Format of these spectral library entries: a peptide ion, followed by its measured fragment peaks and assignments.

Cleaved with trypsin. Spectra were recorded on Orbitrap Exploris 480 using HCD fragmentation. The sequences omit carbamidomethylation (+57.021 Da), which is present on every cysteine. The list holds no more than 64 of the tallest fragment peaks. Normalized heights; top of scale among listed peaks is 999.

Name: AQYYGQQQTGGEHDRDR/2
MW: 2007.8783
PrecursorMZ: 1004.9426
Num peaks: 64
111.657 71
111.662 287
111.712 94
111.718 344
111.722 120
111.773 111
126.055 43
138.055 87
160.517 46
160.524 52
175.119 631 y1+
200.103 158 b2+
204.086 99
209.103 44
272.135 79 y2-H2O+
289.161 100
290.145 87 y2+
363.165 82 b3+
394.220 55
428.235 173 y3-H2O+
446.246 212 y3+
474.240 103
507.302 82
513.277 98
656.815 68
692.832 44
698.333 76 y5+
713.831 42 y12++
741.316 49
760.315 64
775.881 44
776.375 57
777.382 97
784.391 349
784.892 690
785.392 807
823.868 53 y14++
824.366 62 y14++ M+1
859.383 53
896.885 78 y15-NH3++
905.396 125 y15++
933.417 67
941.414 50 y8+
974.922 80
982.935 95
983.936 120
987.430 94
987.928 170
995.937 410 prec-H2O++
996.434 999 prec-NH3++
1025.451 53
1061.476 142
1062.485 165
1174.558 56
1175.570 64
1176.569 76
1311.569 55 b12+
1443.689 635
1444.692 939
1466.634 53 y13-NH3+
1563.640 174 b14+
1644.674 43
1737.751 63
1834.770 271 b16+
Confidence: very high, 99%

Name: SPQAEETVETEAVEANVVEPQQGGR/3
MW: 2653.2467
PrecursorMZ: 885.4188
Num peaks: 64
171.112 38 internal-AV
183.076 44
186.087 38 internal-AN
186.123 46 internal-NV-CO
213.087 61 internal-ET-H2O
214.118 34 internal-NV
226.118 51 internal-PQ
229.118 105 internal-VE
231.097 60 internal-ET
251.121 43
289.161 68 y3+
297.119 52 internal-EAN-H2O
300.154 62 internal-EAV
302.134 37 internal-TEA
313.150 36 b3+
315.129 63 internal-EAN
321.669 90 y6++
384.187 47 b4+
388.218 65
407.173 43
414.199 46 internal-VEAN
417.220 50 y4+
426.198 31 internal-PQAE
513.228 94 b5+
527.737 113
536.742 85
555.236 35 internal-PQAEE
592.258 312
601.263 141
625.307 40 y6-NH3+
627.776 34
636.782 300
642.272 85 b6+
642.331 759 y6+
658.303 31
686.316 176
725.304 39 b7-H2O+
743.318 70 b7+
750.838 47
753.363 69 y7-H2O+
771.373 475 y7+
824.376 106 b8-H2O+
842.386 133 b8+
870.440 999 y8+
880.422 44
892.911 56
953.415 38 b9-H2O+
969.508 123 y9+
971.425 169 b9+
1054.465 81 b10-H2O+
1066.533 31 y10-NH3+
1072.469 46 b10+
1083.551 236 y10+
1094.519 31
1137.567 39 y11-NH3+
1154.588 148 y11+
1183.510 72 b11-H2O+
1201.519 86 b11+
1254.548 57 b12-H2O+
1266.610 67 y12-NH3+
1272.558 240 b12+
1283.632 123 y12+
1353.613 31 b13-H2O+
1371.624 52 b13+
Confidence: high, 90%
Other contenders: PSQAEETVETEAVEANVVEPQQGGR (very low, 10%)

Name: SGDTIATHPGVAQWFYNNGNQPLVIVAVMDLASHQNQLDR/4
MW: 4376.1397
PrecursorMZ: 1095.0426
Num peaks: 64
120.081 187 imm(F)
130.065 99
136.076 209 imm(Y)
159.091 485 imm(W)
175.119 177 y1+
200.102 96 internal-AQ
211.144 118 internal-PL
306.159 92 internal-WF-CO
310.212 132 internal-PLV
334.154 98 internal-WF
343.124 127 b4-H2O+
361.135 132 b4+
423.295 110 internal-PLVI
446.226 96 a5+
474.217 95 b5+
593.401 119 internal-PLVIVA
711.343 105 b14++
711.845 157 b14++ M+1
773.389 167 y6+
783.362 132 b8+
848.926 126 y15++
905.463 251 y16++
905.965 314 y16++ M+1
910.449 101 y7+
923.437 109 b17++
954.999 183 y17++
997.483 262 y8+
1036.509 152 b11+
1051.071 96 y19-H2O++
1060.070 999 y19++
1068.521 179 y9+
1091.539 128
1107.540 182 b12+
1115.591 118 y20-NH3++
1121.506 125 b21-NH3++
1124.098 140 y20++
1130.523 99
1135.541 100
1181.120 106 y21++
1181.611 280 y10+
1199.959 89
1209.627 297 y22++
1235.602 520 b13+
1258.141 115 y23-NH3++
1267.146 192
1296.630 261 y11+
1315.162 112 y24-NH3++
1323.677 285 y24++
1367.717 288
1396.697 138 y25-NH3++
1405.209 114 y25++
1405.707 271 y25++ M+1
1421.671 250 b14+
1427.666 281 y12+
1479.240 151
1526.739 173 y13+
1568.749 242 b15+
1597.761 277 y14+
1696.846 144 y15+
1697.852 172 y15+ M+1
1731.820 114 b16+
1732.815 171 b16+ M+1
1809.939 166 y16+
3639.779 131
Confidence: very high, 99%

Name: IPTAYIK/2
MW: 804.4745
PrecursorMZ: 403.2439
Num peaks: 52
110.071 12
116.071 18
120.081 28
126.055 23
129.102 193 y1-H2O+
130.086 124 y1-NH3+
136.075 113 imm(Y)
147.113 240 y1+
171.113 124 internal-PT-CO
173.092 28 internal-TA
175.118 19
176.020 14
178.053 40
181.097 53 internal-PT-H2O
183.149 76 a2+
192.014 11
199.107 99 internal-PT
207.113 12 internal-AY-CO
210.025 62
211.144 57 b2+
235.107 48 internal-AY
242.186 21 y2-H2O+
249.159 43 internal-YI-CO
252.134 104 internal-PTA-H2O
260.197 145 y2+
270.145 205 internal-PTA
277.154 21 internal-YI
291.134 20
318.144 11 internal-TAY-H2O
336.155 188 internal-TAY
337.697 14 y6-H2O++
346.139 18
346.702 999 y6++
348.191 24 internal-AYI
383.229 20 b4+
405.213 230
415.198 27
421.243 16
423.259 132 y3+
433.208 398 internal-PTAY
449.240 31 internal-TAYI
494.297 242 y4+
518.296 98 a5+
528.281 27 b5-H2O+
546.292 124 b5+
564.302 21
577.336 34 y5-H2O+
595.344 584 y5+
605.328 78
648.370 11
674.385 52 y6-H2O+
692.397 741 y6+
Confidence: very high, 99%

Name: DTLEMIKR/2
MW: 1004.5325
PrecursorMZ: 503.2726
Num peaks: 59
112.087 13 imm(R-NH3)
126.055 27
129.066 13
129.102 76
144.065 233
153.066 12
158.092 13 y1-NH3+
170.092 13
171.076 34
175.119 276 y1+
175.128 14
187.144 108 internal-TL-CO
189.087 380 a2+
197.128 18 internal-TL-H2O
199.071 125 b2-H2O+
215.139 95 internal-TL
217.082 317 b2+
241.082 16
242.186 15 internal-IK
243.134 118 internal-LE
261.090 19 internal-EM
274.173 32 y4++
284.160 53
286.188 55 y2-NH3+
302.170 12 a3+
303.213 90 y2+
312.155 212 b3-H2O+
329.688 56 y5-H2O++
330.166 42 b3+
338.693 46 y5++
344.182 18 internal-TLE
374.174 32 internal-LEM
377.224 15
395.235 200 y6++
399.271 16 y3-NH3+
416.297 179 y3+
428.739 13
431.213 15 a4+
436.754 22 y7-H2O++
441.196 13 b4-H2O+
441.746 12
445.759 74 y7++
450.751 19
459.207 57 b4+
485.261 13
494.268 69 prec-H2O++
530.311 25 y4-NH3+
547.338 602 y4+
590.248 13 b5+
658.371 88 y5-H2O+
659.356 48 y5-NH3+
676.380 999 y5+
686.367 12
753.448 11
771.456 16 y6-H2O+
772.437 31 y6-NH3+
789.464 568 y6+
890.510 12 y7+
900.495 18
Confidence: very high, 99%